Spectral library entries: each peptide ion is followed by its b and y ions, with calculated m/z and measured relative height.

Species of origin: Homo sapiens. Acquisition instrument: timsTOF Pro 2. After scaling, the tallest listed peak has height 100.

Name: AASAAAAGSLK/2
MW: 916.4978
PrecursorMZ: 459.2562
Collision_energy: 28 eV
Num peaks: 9
260.197 55 y2
301.151 64 b4
347.229 100 y3
443.225 30 b6
475.287 59 y5
571.283 39 b8
617.362 94 y7
658.315 33 b9
688.399 32 y8

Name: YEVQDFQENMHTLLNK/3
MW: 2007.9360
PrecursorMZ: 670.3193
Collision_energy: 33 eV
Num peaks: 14
261.156 16 y2
293.113 78 b2
487.324 17 y4
550.282 77 y9²⁺
588.372 90 y5
614.311 10 y10²⁺
725.430 32 y6
745.359 100 y12²⁺
809.388 40 y13²⁺
856.471 5 y7
858.922 68 y14²⁺
923.444 66 y15²⁺
970.514 32 y8
1099.556 19 y9

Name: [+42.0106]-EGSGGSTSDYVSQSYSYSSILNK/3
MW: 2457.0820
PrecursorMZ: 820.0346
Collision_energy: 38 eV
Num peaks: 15
261.156 64 y2
316.114 28 b3
374.240 38 y3
487.324 42 y4
574.356 84 y5
645.322 90 y11²⁺
661.388 79 y6
738.372 100 y13²⁺
824.451 71 y7
911.483 60 y8
1014.973 56 y18²⁺
1074.547 43 y9
1082.427 66 b11
1161.579 53 y10
1376.669 46 y12

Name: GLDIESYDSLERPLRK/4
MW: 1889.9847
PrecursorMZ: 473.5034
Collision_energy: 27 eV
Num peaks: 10
286.140 16 b3
499.809 67 y8²⁺
513.351 55 y4
557.322 64 y9²⁺
615.298 30 b6
638.854 56 y10²⁺
669.452 42 y5
682.370 41 y11²⁺
746.891 100 y12²⁺
893.389 89 b8

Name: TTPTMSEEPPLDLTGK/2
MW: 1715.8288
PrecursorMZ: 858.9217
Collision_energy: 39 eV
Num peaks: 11
305.182 8 y3
418.266 72 y4
533.293 80 y5
619.276 100 b6
743.430 58 y7
840.483 39 y8
877.361 26 b8
969.525 39 y9
1098.568 44 y10
1185.600 5 y11
1316.640 47 y12

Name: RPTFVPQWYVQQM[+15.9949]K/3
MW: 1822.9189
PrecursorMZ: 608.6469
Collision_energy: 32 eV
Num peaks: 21
294.148 37 y2
301.176 36 b5²⁺
413.732 56 b7²⁺
422.207 32 y3
499.742 36 y7²⁺
502.277 100 b4
550.265 36 y4
588.303 37 b9²⁺
601.346 85 b5
612.298 56 y9²⁺
637.838 25 b10²⁺
649.334 67 y5
698.398 22 b6
812.397 61 y6
826.457 89 b7
998.476 25 y7
1012.536 29 b8
1126.535 11 y8
1175.600 32 b9
1223.588 19 y9
1274.668 15 b10

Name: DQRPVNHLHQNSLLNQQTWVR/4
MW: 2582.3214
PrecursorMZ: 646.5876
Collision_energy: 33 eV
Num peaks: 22
400.194 49 b3
460.267 51 y3
466.241 90 y7²⁺
480.754 50 b8²⁺
549.284 21 b9²⁺
561.314 56 y4
596.315 49 b5
613.313 60 b10²⁺
670.334 68 b11²⁺
689.373 100 y5
710.358 33 b6
713.850 90 b12²⁺
770.392 61 b13²⁺
817.432 56 y6
826.934 69 b14²⁺
847.417 44 b7
883.956 27 b15²⁺
931.474 61 y7
947.985 43 b16²⁺
960.501 79 b8
1044.558 25 y8
1097.560 50 b9

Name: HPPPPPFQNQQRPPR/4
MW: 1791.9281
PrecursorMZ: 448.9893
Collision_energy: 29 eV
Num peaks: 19
235.119 20 b2
332.172 20 b3
369.224 27 y3
391.225 33 y6²⁺
429.224 72 b4
448.246 30 y7²⁺
512.276 45 y8²⁺
526.277 14 b5
585.810 52 y9²⁺
623.330 23 b6
634.336 100 y10²⁺
634.812 74 b11²⁺
682.863 23 y11²⁺
731.389 28 y12²⁺
770.398 19 b7
781.443 13 y6
895.486 11 y7
1023.544 17 y8
1170.613 10 y9

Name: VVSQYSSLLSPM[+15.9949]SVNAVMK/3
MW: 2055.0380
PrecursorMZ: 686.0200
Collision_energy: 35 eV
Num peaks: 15
278.153 42 y2
448.222 74 y8²⁺
496.749 82 y9²⁺
540.265 100 y10²⁺
562.302 70 y5
661.370 39 y6
748.402 46 y7
751.362 48 b7
864.446 52 b8
895.438 64 y8
977.530 45 b9
992.490 47 y9
1079.522 41 y10
1192.606 47 y11
1305.691 33 y12

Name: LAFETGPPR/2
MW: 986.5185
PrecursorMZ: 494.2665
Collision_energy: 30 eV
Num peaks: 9
332.197 15 b3
369.224 12 y3
426.246 22 y4
461.239 14 b4
527.294 100 y5
562.287 21 b5
656.336 52 y6
803.405 33 y7
874.442 13 y8

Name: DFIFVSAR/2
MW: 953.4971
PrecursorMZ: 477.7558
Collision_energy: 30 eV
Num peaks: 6
263.103 60 b2
333.188 35 y3
376.187 52 b3
432.257 100 y4
579.325 33 y5
692.409 18 y6

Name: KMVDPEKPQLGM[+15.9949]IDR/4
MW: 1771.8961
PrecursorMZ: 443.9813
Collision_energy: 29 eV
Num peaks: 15
260.143 53 b2
360.689 74 y6²⁺
403.230 66 y3
474.238 100 b4
527.273 93 b9²⁺
550.265 65 y4
571.291 55 b5
607.287 27 y5
612.326 11 b11²⁺
700.333 37 b6
720.371 25 y6
742.386 27 b13²⁺
757.388 19 y13²⁺
828.428 25 b7
848.429 36 y7

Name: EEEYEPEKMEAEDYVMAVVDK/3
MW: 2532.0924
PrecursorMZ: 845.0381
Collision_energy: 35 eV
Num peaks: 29
259.092 51 b2
361.208 63 y3
381.215 49 y7²⁺
388.135 100 b3
460.277 38 y4
531.314 53 y5
551.198 69 b4
584.781 48 y10²⁺
647.761 42 b10²⁺
662.354 63 y6
680.241 45 b5
683.279 64 b11²⁺
747.801 62 b12²⁺
750.341 59 y13²⁺
761.423 43 y7
805.314 98 b13²⁺
814.389 34 y14²⁺
924.486 54 y8
927.437 85 y16²⁺
936.380 37 b15²⁺
991.958 71 y17²⁺
1001.900 39 b16²⁺
1039.513 52 y9
1073.490 41 y18²⁺
1138.011 33 y19²⁺
1165.472 26 b9
1168.555 40 y10
1239.593 27 y11
1368.635 25 y12

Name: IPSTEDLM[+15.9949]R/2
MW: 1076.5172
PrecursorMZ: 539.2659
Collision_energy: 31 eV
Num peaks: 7
435.238 77 y3
550.265 57 y4
643.293 63 b6
679.308 74 y5
780.356 100 y6
867.388 77 y7
964.440 33 y8